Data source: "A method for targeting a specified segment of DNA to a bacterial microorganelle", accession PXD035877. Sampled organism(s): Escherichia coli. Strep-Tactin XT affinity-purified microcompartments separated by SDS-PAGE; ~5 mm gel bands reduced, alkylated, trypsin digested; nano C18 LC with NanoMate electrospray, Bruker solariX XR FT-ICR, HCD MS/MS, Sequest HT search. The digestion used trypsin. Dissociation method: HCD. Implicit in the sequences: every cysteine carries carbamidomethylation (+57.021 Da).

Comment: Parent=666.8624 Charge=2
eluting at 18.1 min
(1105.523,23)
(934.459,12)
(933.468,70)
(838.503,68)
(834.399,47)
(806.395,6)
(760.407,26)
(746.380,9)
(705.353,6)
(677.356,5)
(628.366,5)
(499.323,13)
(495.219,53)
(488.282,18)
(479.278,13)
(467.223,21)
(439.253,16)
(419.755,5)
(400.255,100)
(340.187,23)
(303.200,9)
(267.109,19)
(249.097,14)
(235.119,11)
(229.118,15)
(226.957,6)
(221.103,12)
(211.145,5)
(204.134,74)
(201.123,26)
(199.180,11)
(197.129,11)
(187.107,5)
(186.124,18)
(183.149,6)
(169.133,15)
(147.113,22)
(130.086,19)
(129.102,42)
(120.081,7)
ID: DLEHPIEVPVGK 99%
Modifications: none
Chemical formula: C60H97N15O19
Intensity explained: 87%
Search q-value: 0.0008
Protein match: ATP synthase subunit beta (atpD, P0ABB6)
Protein positions: 71-82
Ion assignments:
129.102 y1-H2O
130.086 y1-NH3
147.113 y1
169.133 internal-VP-CO
183.149 internal-PI-CO
186.124 y2-H2O
187.107 y2-NH3
197.129 internal-VP
201.123 a2
204.134 y2
211.145 internal-PI
229.118 b2
235.119 internal-HP
249.097 internal-EH-H2O
267.109 internal-EH
303.200 y3
340.187 internal-PIE
400.255 y4
419.755 y8²⁺
439.253 internal-PIEV
467.223 a4
479.278 y9-H2O²⁺
488.282 y9²⁺
495.219 b4
499.323 y5
628.366 y6
705.353 b6
834.399 b7
838.503 y8
933.468 b8